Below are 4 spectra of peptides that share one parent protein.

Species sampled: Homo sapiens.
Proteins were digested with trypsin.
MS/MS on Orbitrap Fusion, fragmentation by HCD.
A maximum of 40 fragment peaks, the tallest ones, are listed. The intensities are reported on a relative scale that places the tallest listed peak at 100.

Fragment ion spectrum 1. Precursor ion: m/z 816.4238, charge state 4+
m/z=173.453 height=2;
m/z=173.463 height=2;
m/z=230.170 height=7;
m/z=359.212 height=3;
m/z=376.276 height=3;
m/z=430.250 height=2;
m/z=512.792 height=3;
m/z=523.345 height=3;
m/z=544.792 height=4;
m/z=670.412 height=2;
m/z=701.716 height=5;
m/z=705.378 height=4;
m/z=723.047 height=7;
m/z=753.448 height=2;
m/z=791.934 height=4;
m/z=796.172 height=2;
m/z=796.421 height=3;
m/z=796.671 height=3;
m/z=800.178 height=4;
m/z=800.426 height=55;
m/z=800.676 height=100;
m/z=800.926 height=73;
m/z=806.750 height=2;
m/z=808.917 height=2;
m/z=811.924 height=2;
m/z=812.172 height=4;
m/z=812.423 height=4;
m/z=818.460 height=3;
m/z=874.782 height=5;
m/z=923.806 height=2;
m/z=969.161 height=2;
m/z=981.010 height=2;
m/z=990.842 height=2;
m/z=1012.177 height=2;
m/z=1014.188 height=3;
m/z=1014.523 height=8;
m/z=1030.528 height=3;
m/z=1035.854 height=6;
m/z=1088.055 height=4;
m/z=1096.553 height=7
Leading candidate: [TMT6plex]-EAFQIYDK[TMT6plex]EASGYVDRDM[Oxidation]FFK[TMT6plex] - 0.99
Fragment assignments: 230.170: whole tag; 359.212: b1; 376.276: y1; 430.250: b2; 512.792: y6-64(2+); 523.345: y2; 544.792: y6(2+); 670.412: y3; 705.378: b4; 723.047: y14(3+); 753.448: y4-64; 791.934: b9(2+); 800.426: y4-17; 811.924: prec-18(4+); 812.172: prec-17(4+); 812.423: prec-17(4+) isotope; 818.460: b5; 981.010: b13(2+); 1088.055: b15(2+); 1096.553: b7

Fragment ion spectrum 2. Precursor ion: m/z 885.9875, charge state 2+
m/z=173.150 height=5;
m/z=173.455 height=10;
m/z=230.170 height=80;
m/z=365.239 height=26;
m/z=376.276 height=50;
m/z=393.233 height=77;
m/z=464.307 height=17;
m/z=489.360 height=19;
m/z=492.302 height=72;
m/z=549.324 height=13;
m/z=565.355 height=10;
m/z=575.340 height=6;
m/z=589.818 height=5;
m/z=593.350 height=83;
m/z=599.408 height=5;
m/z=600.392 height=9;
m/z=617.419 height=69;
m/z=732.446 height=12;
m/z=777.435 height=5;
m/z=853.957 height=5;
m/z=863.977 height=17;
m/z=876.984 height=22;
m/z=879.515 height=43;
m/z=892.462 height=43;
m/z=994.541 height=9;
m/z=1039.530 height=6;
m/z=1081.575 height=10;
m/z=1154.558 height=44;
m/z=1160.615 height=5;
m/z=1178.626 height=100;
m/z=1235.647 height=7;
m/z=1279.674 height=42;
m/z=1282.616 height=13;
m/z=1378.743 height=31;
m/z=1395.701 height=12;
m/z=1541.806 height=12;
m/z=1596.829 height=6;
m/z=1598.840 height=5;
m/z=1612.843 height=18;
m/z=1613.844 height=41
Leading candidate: [TMT6plex]-YVTPSDFDQLK[TMT6plex] - 0.99
Fragment assignments: 230.170: whole tag; 365.239: a1; 376.276: y1; 393.233: b1; 464.307: a2; 489.360: y2; 492.302: b2; 565.355: a3; 575.340: b3-18; 589.818: y8(2+); 593.350: b3; 599.408: y3-18; 600.392: y3-17; 617.419: y3; 732.446: y4; 777.435: b5; 876.984: prec-18(2+); 879.515: y5; 892.462: b6; 994.541: y6; 1039.530: b7; 1081.575: y7; 1154.558: b8; 1160.615: y8-18; 1178.626: y8; 1279.674: y9; 1282.616: b9; 1378.743: y10; 1395.701: b10

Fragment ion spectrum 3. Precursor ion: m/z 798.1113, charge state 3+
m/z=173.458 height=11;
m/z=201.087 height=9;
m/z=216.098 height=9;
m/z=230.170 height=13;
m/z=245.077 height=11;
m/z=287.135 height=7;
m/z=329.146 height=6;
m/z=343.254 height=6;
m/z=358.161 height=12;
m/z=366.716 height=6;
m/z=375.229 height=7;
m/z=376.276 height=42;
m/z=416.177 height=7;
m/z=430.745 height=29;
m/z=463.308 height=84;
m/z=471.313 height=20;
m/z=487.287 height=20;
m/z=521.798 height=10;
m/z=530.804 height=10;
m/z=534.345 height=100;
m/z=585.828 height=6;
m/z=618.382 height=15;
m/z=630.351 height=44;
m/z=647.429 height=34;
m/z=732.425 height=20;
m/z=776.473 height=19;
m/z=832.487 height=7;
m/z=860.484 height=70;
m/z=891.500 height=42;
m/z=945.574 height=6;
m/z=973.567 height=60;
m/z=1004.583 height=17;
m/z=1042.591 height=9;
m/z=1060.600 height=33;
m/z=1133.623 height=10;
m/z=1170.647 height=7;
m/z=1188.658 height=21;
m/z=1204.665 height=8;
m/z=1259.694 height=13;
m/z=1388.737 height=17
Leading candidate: [TMT6plex]-LQFNQLSQAELDELASK[TMT6plex] - 0.99
Fragment assignments: 201.087: int(AE); 216.098: int(SQ); 230.170: whole tag; 245.077: int(DE); 287.135: int(SQA); 329.146: int(QAE); 343.254: b1; 358.161: int(ELD); 376.276: y1; 416.177: int(SQAE); 463.308: y2; 471.313: b2; 534.345: y3; 618.382: b3; 647.429: y4; 732.425: b4; 776.473: y5; 832.487: a5; 860.484: b5; 891.500: y6; 945.574: a6; 973.567: b6; 1004.583: y7; 1042.591: b7-18; 1060.600: b7; 1133.623: y8; 1170.647: b8-18; 1188.658: b8; 1204.665: y9; 1259.694: b9; 1388.737: b10

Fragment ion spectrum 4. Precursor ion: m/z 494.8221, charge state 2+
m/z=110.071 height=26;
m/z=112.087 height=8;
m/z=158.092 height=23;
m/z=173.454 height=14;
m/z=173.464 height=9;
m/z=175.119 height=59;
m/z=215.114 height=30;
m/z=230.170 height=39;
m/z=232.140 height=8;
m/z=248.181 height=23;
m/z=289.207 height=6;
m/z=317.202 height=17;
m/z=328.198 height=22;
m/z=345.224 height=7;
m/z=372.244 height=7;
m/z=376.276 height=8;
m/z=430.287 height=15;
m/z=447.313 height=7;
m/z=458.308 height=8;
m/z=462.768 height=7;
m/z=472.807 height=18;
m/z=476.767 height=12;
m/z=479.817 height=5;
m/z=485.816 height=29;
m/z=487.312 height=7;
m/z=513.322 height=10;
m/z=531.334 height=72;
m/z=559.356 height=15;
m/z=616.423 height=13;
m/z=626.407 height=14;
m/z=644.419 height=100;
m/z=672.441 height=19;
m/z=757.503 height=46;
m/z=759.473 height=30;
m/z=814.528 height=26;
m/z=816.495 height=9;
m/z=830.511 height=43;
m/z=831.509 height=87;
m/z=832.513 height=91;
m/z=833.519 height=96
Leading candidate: [TMT6plex]-SLTILGR - 0.99
Fragment assignments: 112.087: imm(R-17); 158.092: y1-17; 175.119: y1; 215.114: y2-17; 230.170: whole tag; 232.140: y2; 289.207: a1; 317.202: b1; 328.198: y3-17; 345.224: y3; 430.287: b2; 458.308: y4; 485.816: prec-18(2+); 513.322: b3-18; 531.334: b3; 559.356: y5; 616.423: a4; 626.407: b4-18; 644.419: b4; 672.441: y6; 757.503: b5; 814.528: b6

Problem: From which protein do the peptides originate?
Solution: EF-hand domain-containing protein 1 (EFHC1, Q5JVL4).

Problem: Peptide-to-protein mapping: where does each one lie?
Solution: LQFNQLSQAELDELASK (52-68), YVTPSDFDQLK (223-233), SLTILGR (334-340), EAFQIYDKEASGYVDRDMFFK (581-601).

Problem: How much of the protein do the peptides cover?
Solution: Covered: 56 of 640 residues = 9%.